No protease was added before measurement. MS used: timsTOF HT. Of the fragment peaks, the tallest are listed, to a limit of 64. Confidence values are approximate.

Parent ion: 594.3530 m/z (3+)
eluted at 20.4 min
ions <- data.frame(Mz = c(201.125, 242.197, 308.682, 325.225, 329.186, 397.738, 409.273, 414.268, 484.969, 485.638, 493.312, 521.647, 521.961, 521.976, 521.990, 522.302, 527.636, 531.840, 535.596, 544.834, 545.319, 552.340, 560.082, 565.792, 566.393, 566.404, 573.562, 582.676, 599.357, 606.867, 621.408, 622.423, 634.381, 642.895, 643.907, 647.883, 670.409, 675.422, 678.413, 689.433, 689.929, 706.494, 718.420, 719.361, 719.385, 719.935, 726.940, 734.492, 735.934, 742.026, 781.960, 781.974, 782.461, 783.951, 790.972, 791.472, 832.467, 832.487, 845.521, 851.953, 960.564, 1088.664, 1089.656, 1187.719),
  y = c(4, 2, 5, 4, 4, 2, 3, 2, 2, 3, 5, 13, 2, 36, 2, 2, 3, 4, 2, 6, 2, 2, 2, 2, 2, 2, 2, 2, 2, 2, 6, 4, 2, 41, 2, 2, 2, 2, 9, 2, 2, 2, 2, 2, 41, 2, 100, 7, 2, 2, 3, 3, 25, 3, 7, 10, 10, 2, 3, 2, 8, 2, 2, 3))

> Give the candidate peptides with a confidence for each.
1) SLQPAPVKKIPNRYLG (high, 99%)

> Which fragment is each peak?
b2 at 201.125; int PVK at 325.225; b3 at 329.186; int PAPVK at 493.312; b10²⁺ at 531.840; y9²⁺ at 544.834; int PVKKI at 566.404; int PAPVKK at 621.408; y11-NH3²⁺ at 634.381; y11²⁺ at 642.895; y12²⁺ at 678.413; y13-NH3²⁺ at 718.420; y6 at 719.385; y13²⁺ at 726.940; y14-NH3²⁺ at 782.461; y14²⁺ at 790.972; y14²⁺ M+1 at 791.472; y7 at 832.467; y8 at 960.564; y9 at 1088.664; y10 at 1187.719

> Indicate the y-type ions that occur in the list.
y6, y7, y8, y9, y10, y11, y12, y13 and y14.